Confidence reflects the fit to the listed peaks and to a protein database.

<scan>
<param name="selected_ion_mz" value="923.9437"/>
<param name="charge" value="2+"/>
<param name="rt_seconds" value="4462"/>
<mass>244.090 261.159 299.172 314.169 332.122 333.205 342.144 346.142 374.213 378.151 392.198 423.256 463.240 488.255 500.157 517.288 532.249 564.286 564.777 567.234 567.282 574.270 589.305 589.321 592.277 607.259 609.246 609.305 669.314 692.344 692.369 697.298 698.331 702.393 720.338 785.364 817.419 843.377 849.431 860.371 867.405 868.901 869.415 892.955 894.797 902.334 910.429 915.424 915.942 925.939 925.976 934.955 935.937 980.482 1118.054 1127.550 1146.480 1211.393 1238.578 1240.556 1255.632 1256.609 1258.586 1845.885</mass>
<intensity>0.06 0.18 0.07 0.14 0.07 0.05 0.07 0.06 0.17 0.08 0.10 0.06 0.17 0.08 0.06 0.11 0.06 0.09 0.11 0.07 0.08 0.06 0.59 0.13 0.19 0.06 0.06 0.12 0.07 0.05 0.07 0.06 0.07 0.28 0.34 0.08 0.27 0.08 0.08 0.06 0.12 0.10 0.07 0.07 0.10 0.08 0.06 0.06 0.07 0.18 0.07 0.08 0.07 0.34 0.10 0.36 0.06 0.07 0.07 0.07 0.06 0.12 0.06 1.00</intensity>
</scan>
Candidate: IFMAEQFYDITNAQR (0.99)
Modifications: none
Chemical formula: C83H123N21O25S
Error: +0.5 ppm
Intensity explained: 46%
Bonds covered: 11 of 14
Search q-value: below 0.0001
Source protein: DUF6298 domain-containing protein (Fjoh_4090, A5FCG5)
Observed mass: 1845.873 Da
Peak identities:
- 261.159: b2
- 374.213: y3
- 392.198: b3
- 463.240: b4
- 488.255: y4
- 564.286: y9++
- 574.270: b5-H2O
- 589.305: y5
- 592.277: b5
- 692.344: a6
- 702.393: y6
- 720.338: b6
- 785.364: y13-NH3++
- 817.419: y7
- 867.405: b7
- 915.424: p-NH3++
- 980.482: y8
- 1127.550: y9
- 1238.578: y10-NH3
- 1240.556: b10-H2O
- 1258.586: b10

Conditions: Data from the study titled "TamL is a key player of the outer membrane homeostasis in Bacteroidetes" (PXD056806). Source species: Flavobacterium johnsoniae. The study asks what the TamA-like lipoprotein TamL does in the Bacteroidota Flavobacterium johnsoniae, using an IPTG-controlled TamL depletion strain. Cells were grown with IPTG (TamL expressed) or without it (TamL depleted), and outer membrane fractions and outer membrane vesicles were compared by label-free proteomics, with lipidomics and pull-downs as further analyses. Protease: trypsin. What were the spectra measured on? timsTOF Pro.